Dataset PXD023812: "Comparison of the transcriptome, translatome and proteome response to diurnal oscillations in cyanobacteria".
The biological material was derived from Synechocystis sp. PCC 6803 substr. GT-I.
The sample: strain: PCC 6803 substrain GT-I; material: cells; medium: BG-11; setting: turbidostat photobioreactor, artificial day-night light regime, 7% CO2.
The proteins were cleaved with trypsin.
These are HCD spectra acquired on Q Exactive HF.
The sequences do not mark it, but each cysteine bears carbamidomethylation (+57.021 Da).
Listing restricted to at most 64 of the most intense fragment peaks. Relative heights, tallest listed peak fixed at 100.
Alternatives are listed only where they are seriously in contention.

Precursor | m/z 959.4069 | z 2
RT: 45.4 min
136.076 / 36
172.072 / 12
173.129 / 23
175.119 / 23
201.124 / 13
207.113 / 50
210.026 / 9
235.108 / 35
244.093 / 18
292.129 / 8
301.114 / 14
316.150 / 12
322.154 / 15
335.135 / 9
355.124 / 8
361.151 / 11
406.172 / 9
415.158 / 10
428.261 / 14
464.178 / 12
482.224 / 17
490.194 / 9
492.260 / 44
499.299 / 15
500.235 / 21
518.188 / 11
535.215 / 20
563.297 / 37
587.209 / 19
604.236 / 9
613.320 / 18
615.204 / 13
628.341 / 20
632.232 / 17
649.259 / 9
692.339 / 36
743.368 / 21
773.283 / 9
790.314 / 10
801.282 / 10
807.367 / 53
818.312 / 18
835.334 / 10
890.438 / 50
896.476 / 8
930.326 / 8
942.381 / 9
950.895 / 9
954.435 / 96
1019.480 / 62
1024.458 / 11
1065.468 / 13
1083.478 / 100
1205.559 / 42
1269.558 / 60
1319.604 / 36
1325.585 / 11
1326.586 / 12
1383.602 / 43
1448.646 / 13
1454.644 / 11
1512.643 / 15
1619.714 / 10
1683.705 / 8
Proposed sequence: AYGNENWEFDEAGLM(+15.99)R (0.99)
Modifications: oxidation on M15
Elemental formula: C83H116N22O29S
Explained intensity: 80%
Backbone bonds with an ion: 13 of 15
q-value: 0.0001
Precursor neutral mass: 1916.799 Da
Annotation:
136.076 / 36 = Y immonium
172.072 / 12 = internal GN
173.129 / 23 = unassigned
175.119 / 23 = y(1)
201.124 / 13 = unassigned
207.113 / 50 = a(2)
210.026 / 9 = unassigned
235.108 / 35 = b(2)
244.093 / 18 = internal NE
292.129 / 8 = b(3)
301.114 / 14 = internal GNE
316.150 / 12 = unassigned
322.154 / 15 = y(2)
335.135 / 9 = internal YGN
355.124 / 8 = unassigned
361.151 / 11 = unassigned
406.172 / 9 = b(4)
415.158 / 10 = internal GNEN
428.261 / 14 = y(4)-64
464.178 / 12 = internal YGNE
482.224 / 17 = unassigned
490.194 / 9 = unassigned
492.260 / 44 = y(4)
499.299 / 15 = y(5)-64
500.235 / 21 = unassigned
518.188 / 11 = b(5)-17
535.215 / 20 = b(5)
563.297 / 37 = y(5)
587.209 / 19 = unassigned
604.236 / 9 = unassigned
613.320 / 18 = unassigned
615.204 / 13 = unassigned
628.341 / 20 = y(6)-64
632.232 / 17 = b(6)-17
649.259 / 9 = b(6)
692.339 / 36 = y(6)
743.368 / 21 = y(7)-64
773.283 / 9 = unassigned
790.314 / 10 = unassigned
801.282 / 10 = unassigned
807.367 / 53 = y(7)
818.312 / 18 = b(7)-17
835.334 / 10 = b(7)
890.438 / 50 = y(8)-64
896.476 / 8 = unassigned
930.326 / 8 = unassigned
942.381 / 9 = unassigned
950.895 / 9 = precursor-17^2
954.435 / 96 = y(8)
1019.480 / 62 = y(9)-64
1024.458 / 11 = unassigned
1065.468 / 13 = y(9)-18
1083.478 / 100 = y(9)
1205.559 / 42 = y(10)-64
1269.558 / 60 = y(10)
1319.604 / 36 = y(11)-64
1325.585 / 11 = unassigned
1326.586 / 12 = unassigned
1383.602 / 43 = y(11)
1448.646 / 13 = y(12)-64
1454.644 / 11 = unassigned
1512.643 / 15 = y(12)
1619.714 / 10 = y(14)-64
1683.705 / 8 = y(14)